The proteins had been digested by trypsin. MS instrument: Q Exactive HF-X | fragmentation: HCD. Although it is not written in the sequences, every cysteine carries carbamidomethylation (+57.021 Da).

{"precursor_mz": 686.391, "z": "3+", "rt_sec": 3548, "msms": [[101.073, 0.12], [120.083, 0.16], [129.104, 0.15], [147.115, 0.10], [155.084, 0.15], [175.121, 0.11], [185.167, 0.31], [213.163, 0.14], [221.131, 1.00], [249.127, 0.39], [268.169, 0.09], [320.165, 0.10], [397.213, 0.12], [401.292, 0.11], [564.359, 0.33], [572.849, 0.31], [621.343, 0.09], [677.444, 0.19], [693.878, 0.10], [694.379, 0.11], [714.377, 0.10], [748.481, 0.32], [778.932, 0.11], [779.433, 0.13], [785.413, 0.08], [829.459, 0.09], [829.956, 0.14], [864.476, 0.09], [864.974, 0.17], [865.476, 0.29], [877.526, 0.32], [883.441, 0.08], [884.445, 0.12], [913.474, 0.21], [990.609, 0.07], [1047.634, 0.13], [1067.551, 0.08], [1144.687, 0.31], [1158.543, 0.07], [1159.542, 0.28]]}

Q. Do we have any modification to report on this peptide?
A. None.

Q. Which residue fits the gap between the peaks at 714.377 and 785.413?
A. The gap equals 71.036 and corresponds to alanine (A), which has a residue mass of 71.037.

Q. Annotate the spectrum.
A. 175.121 y1 +R | 401.292 y3 +LL | 564.359 y4 +Y | 677.444 y5 +L | 748.481 y6 +A | 877.526 y7 +E | 990.609 y8 +L | 1047.634 y9 +G | 1144.687 y10 +P | 572.849 y10^2 | 714.377 b6 | 785.413 b7 +A | 913.474 b8 +Q | 1067.551 b10 +PG | 268.169 PGL internal | 397.213 PGLE internal | 101.073 imm. Q

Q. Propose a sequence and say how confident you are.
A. IKEDLDAQPGLEALYLLR
Reliability: confident, 99%

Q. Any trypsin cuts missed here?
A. 1, on the C-terminal side of K2.